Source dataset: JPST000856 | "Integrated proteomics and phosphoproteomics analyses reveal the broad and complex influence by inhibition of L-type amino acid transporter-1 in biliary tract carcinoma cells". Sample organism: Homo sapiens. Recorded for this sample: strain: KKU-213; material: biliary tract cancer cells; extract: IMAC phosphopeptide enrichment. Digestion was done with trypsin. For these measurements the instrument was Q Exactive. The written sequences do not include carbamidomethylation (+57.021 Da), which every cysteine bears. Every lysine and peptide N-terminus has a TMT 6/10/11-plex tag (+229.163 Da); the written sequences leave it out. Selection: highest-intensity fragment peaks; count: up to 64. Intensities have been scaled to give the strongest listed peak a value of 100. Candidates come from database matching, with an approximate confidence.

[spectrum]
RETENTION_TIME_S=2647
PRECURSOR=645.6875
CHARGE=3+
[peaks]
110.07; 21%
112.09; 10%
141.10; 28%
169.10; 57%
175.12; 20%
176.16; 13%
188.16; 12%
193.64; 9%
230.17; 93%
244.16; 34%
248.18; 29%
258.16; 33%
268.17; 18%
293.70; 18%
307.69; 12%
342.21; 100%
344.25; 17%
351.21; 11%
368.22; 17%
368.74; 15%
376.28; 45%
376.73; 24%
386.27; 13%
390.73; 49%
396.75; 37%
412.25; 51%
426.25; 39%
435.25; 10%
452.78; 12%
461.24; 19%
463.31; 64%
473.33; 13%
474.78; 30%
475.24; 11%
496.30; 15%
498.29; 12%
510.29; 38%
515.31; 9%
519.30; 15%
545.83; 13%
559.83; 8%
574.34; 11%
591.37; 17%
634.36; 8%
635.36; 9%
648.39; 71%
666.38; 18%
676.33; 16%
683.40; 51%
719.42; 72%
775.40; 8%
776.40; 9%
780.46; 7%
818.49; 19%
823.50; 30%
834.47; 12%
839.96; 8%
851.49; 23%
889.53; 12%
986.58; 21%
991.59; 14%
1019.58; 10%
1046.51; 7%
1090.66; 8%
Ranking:
- REVS(ph)PAPAVAGQSK (confidence 0.99)
Formula: C75[13C]8H142N21[15N]2O27P
Calculated monoisotopic mass: 1934.0392 Da
Precursor mass error: +0.7 ppm
Explained intensity: 65%
Bonds covered: 11 of 13
Stretches of unproven order: S4-A6
Peaks accounted for: 376.28: y1 | 463.31: y2 | 591.37: y3 | 648.39: y4 | 719.42: y5 | 818.49: y6 | 889.53: y7 | 986.58: y8 | 775.40: y13++ | 386.27: b1 | 193.64: b1++ | 515.31: b2 | 258.16: b2++ | 307.69: b3++ | 475.24: b6++ | 574.34: y3-NH3 | 351.21: y5-H2O++ | 498.29: b2-NH3 | 683.40: b4-H3PO4 | 342.21: b4-H3PO4++ | 780.46: b5-H3PO4 | 390.73: b5-H3PO4++ | 851.49: b6-H3PO4 | 426.25: b6-H3PO4++ | 474.78: b7-H3PO4++ | 1019.58: b8-H3PO4 | 510.29: b8-H3PO4++ | 559.83: b9-H3PO4++ | 141.10: int PA-CO | 169.10: int PA | 268.17: int PAV | 112.09: Imm-R-NH3 | 230.17: cleaved tag